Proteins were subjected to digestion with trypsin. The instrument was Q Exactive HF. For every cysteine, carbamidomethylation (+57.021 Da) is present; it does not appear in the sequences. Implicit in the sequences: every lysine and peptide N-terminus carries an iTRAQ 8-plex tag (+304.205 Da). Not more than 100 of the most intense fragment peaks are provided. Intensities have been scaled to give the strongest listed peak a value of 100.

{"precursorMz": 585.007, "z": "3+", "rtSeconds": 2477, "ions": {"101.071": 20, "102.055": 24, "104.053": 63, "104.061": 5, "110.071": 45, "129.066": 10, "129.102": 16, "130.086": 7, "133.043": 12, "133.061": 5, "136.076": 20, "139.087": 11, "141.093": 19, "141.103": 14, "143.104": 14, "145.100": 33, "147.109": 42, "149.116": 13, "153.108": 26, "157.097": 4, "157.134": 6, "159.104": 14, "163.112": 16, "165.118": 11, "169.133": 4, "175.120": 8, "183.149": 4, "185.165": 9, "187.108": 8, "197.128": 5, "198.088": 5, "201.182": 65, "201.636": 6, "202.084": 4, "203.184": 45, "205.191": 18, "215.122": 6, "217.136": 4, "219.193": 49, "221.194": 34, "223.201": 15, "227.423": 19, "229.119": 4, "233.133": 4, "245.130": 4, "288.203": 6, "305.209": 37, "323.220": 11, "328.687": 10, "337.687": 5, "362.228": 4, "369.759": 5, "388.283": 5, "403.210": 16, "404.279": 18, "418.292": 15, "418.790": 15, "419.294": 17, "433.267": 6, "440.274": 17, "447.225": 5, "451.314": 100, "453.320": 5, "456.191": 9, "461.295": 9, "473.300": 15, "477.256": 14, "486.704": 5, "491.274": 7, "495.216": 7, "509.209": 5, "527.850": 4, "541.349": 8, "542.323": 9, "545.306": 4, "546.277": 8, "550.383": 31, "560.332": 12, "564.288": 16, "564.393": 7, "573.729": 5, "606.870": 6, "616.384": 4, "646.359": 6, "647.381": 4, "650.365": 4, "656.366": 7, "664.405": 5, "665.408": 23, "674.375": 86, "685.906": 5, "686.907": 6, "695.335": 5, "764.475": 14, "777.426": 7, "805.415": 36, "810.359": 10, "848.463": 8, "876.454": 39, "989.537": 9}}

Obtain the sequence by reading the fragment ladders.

The neutral mass is 1751.999 Da for the 3+ precursor at m/z 585.007.

We read the y series from the C-terminus, starting from water plus a proton (19.018):
y1 451.314: +432.296 = K(+304.21)
y2 550.383: +99.069 = V
y3 665.408: +115.025 = D
y4 764.475: +99.067 = V
MH+ - last y ion: 988.53 = a gap, not read here

b series | from N-terminus | start H+ (1.007):
b2 473.300: +472.293 = possibly A + P, after taking off the terminal +304.21
b3 560.332: +87.032 = S
b4 674.375: +114.043 = N
b5 805.415: +131.040 = M
b6 876.454: +71.039 = A
b7 989.537: +113.083 = L/I

Reading, N- to C-terminus: <472.293>SNMALVDVK (unresolved stretches are given as masses). Mass does not tell L from I, so L stands for either.

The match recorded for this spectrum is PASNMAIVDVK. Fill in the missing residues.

472.293: (itraq8)-PA, 472.295 by calculation
Peptide mass: 1752.007 Da (calculated).

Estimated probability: 0.99
Peak assignments: y1 (451.31); y2 (550.38); y3 (665.41); y4 (764.48); b2 (473.30); b3 (560.33); b4 (674.38); b5 (805.42); b6 (876.45); b7 (989.54); b3-H2O (542.32); b4-H2O (656.37); Imm-M (104.05); intact tag (305.21)